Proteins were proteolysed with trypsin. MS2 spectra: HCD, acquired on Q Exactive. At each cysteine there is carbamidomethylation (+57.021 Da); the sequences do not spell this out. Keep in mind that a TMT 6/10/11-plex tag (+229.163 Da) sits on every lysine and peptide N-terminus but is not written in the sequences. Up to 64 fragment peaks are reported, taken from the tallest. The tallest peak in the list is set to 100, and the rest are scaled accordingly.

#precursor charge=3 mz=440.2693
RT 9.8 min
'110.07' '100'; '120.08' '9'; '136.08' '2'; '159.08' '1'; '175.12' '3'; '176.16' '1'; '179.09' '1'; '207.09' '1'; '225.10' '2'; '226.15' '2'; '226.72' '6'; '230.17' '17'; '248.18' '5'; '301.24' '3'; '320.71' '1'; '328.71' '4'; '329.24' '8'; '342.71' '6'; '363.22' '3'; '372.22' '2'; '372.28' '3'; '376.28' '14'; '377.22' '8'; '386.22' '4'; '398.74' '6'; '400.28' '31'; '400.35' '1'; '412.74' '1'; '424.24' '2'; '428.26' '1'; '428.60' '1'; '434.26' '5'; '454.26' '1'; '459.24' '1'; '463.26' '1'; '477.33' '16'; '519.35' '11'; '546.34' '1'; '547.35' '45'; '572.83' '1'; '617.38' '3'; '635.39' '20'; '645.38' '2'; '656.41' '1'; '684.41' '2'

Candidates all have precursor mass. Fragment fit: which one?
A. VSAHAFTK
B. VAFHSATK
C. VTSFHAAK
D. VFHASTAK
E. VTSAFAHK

Candidate B: VAFHSATK.

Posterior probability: 90%
What each peak is:
110.07: imm H
120.08: imm F
159.08: int. SA
207.09: int. HS-H2O
225.10: int. HS
230.17: tag ion
301.24: a(1)
329.24: b(1)
342.71: b(4)(2+)
372.28: a(2)
376.28: y(1)
377.22: b(5)-H2O(2+)
386.22: b(5)(2+)
400.28: b(2)
412.74: b(6)-H2O(2+)
434.26: parent-H2O(3+)
463.26: b(7)-H2O(2+)
477.33: y(2)
519.35: a(3)
547.35: b(3)
617.38: y(4)-H2O
635.39: y(4)
656.41: a(4)
684.41: b(4)